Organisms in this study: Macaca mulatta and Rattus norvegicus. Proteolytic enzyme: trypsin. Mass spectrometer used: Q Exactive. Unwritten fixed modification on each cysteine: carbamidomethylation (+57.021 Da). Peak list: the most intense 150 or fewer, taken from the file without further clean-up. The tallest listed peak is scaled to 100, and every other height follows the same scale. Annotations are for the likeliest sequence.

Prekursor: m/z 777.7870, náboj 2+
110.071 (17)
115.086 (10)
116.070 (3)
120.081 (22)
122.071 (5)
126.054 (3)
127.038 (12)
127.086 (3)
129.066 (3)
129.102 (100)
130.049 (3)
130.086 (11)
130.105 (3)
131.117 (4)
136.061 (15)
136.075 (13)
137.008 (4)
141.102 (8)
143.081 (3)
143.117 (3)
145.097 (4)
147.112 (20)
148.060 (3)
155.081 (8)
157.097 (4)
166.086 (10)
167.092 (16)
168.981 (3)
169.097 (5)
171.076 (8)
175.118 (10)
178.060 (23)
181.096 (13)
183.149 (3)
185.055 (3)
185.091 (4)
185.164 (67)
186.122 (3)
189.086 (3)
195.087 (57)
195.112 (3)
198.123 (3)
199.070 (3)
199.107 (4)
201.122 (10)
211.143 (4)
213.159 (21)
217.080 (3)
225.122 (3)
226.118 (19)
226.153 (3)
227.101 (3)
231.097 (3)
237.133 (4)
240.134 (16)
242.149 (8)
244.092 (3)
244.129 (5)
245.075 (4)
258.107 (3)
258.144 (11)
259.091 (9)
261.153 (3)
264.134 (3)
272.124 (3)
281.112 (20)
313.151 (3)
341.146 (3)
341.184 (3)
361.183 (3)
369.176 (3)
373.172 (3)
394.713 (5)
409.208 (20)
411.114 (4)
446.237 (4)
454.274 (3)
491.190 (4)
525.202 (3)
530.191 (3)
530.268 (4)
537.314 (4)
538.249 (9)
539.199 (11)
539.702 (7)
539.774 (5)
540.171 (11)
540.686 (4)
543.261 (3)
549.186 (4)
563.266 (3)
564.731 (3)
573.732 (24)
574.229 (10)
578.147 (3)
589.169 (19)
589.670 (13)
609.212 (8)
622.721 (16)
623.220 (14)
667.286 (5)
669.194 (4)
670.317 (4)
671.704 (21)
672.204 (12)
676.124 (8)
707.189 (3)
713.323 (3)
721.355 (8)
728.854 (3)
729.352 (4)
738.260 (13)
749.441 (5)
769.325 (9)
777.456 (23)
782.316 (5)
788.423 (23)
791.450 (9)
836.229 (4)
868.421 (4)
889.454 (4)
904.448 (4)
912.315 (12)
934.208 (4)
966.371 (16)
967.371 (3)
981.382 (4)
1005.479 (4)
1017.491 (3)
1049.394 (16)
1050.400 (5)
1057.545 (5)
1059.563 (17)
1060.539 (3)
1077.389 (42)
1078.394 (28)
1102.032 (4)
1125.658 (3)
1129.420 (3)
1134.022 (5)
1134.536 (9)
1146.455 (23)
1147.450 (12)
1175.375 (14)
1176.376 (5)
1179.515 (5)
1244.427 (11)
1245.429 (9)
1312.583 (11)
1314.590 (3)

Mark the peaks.
y1 +F	166.086
y2 +D	281.112
y3 +K	409.208
y4 +E	538.249
y5 +E	667.286
y6 +D	782.316
y10²⁺	671.704
b2 +VL	213.159
y8-H3PO4	966.371
y10-H3PO4	1244.427
y10-H3PO4²⁺	622.721
a2	185.164
EKD internal	373.172
PT[Phospho]S[Phospho]DD internal	676.124
imm(F)	120.081
y10-H3PO4²⁺ isotope	623.220
y10²⁺ isotope	672.204
y8-H3PO4 isotope	967.371
y10-H3PO4 isotope	1245.429

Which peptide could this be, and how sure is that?
VLPT[Phospho]S[Phospho]DDEEKDF 0.99